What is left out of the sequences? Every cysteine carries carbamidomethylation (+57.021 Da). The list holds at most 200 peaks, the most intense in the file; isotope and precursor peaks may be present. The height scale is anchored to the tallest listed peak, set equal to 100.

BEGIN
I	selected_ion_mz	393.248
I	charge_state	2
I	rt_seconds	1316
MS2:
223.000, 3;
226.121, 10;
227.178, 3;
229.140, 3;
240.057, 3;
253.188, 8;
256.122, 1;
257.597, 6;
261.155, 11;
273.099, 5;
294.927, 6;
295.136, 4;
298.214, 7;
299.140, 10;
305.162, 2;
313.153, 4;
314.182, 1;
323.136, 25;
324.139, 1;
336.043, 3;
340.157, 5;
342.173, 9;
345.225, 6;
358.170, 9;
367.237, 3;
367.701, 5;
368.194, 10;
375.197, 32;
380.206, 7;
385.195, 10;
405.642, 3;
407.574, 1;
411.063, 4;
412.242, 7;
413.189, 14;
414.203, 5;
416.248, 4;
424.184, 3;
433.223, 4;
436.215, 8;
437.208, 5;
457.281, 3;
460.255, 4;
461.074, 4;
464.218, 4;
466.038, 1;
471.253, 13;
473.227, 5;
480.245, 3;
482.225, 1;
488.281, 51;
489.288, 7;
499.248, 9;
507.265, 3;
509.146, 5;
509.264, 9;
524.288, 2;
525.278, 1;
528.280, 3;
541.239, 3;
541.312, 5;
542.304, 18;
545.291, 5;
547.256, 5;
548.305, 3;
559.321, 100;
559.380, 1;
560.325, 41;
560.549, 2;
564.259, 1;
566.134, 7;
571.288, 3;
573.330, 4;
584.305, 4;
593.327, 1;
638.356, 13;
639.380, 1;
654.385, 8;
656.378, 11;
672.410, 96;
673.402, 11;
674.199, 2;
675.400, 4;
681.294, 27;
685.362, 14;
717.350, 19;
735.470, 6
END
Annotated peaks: y2 = 261.16, y3 = 375.20, y4 = 488.28, y5 = 559.32, y6 = 672.41, b2 = 227.18, b3 = 298.21, b6 = 639.38, y3-NH3 = 358.17, y4-NH3 = 471.25, y5-NH3 = 542.30, y4 isotope = 489.29, y5 isotope = 560.33
Best hit: ILALNNK, confident
Elemental formula: C35H64N10O10 | Explained intensity: 48% | Bond coverage: 6 of 6 | Source protein: Galanin (Fjoh_2125, A5FI20) | Species: Flavobacterium johnsoniae | Measured neutral mass: 784.481 Da | Residues the ladder does not order: none

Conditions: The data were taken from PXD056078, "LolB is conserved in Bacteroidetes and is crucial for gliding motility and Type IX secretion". Sample species: Flavobacterium johnsoniae. Protease for the digest: trypsin. Which instrument? timsTOF Pro.